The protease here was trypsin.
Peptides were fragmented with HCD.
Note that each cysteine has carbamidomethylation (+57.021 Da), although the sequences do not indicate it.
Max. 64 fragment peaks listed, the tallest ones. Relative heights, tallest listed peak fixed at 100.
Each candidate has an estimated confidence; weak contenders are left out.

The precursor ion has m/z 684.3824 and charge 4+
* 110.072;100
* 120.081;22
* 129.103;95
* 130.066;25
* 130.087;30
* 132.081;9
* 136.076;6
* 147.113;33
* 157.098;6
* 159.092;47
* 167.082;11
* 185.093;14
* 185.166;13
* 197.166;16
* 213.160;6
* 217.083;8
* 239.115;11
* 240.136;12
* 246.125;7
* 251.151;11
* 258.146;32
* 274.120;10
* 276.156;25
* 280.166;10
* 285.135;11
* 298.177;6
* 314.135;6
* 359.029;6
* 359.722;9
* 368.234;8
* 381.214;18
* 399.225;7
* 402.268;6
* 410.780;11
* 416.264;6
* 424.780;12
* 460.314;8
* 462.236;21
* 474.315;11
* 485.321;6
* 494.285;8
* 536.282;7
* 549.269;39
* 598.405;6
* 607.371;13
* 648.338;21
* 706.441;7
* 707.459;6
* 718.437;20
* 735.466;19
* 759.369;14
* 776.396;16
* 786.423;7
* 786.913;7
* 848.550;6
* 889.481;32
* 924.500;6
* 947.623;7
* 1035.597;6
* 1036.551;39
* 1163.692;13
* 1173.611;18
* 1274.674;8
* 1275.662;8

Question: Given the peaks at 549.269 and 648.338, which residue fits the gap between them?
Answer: A gap of 99.069 fits valine (V), residue mass 99.068.

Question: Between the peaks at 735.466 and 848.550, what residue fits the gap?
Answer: Subtraction gives 113.084, which matches the residue mass of leucine or isoleucine (L/I) (113.084).

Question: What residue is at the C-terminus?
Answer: K, lysine.

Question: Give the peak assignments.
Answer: y_1 +K (147.113); y_2 +E (276.156); y_3 +W (462.236); y_4 +S (549.269); y_5 +V (648.338); y_6 +Q (776.396); y_7 +L (889.481); y_8 +F (1036.551); y_9 +H (1173.611); y_13²⁺ (786.423); b_4 (485.321); b_5 +I (598.405); b_6 +H (735.466); b_6²⁺ (368.234); b_7 +L (848.550); b_7²⁺ (424.780); b_8 +V (947.623); b_8²⁺ (474.315); b_10 +SE (1163.692); y_1-H2O (129.103); y_1-NH3 (130.087); y_2-H2O (258.146); y_6-NH3 (759.369); b_6-NH3 (718.437); b_6-NH3²⁺ (359.722); b_7-NH3²⁺ (416.264); internal-PS-CO (157.098); internal-PS-H2O (167.082); internal-PS (185.093); internal-LV-CO (185.166); internal-LV (213.160); internal-SE (217.083); internal-TH (239.115); internal-SW-CO (246.125); internal-IH (251.151); internal-SW (274.120); internal-PSI-H2O (280.166); internal-HF (285.135); internal-PSI (298.177); internal-SEP (314.135); internal-PSIT (399.225); internal-SRIH (494.285); internal-PSITH (536.282); H immonium (110.072); F immonium (120.081); W immonium (159.092)

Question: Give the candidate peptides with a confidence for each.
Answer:
* KISRIHLVSEPSITHFLQVSWEK: confident

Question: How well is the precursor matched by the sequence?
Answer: Compared with the calculated m/z (684.3814), the error amounts to +1.4 ppm.

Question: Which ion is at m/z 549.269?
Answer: The ion y_4 accounts for m/z 549.269: the last 4 residues (SWEK), charge 1+.

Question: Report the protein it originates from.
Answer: DNA repair protein XRCC4 (XRCC4, Q13426), residues 4 to 26.

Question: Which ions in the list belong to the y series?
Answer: y1, y2, y3, y4, y5, y6, y7, y8, y9 and y13.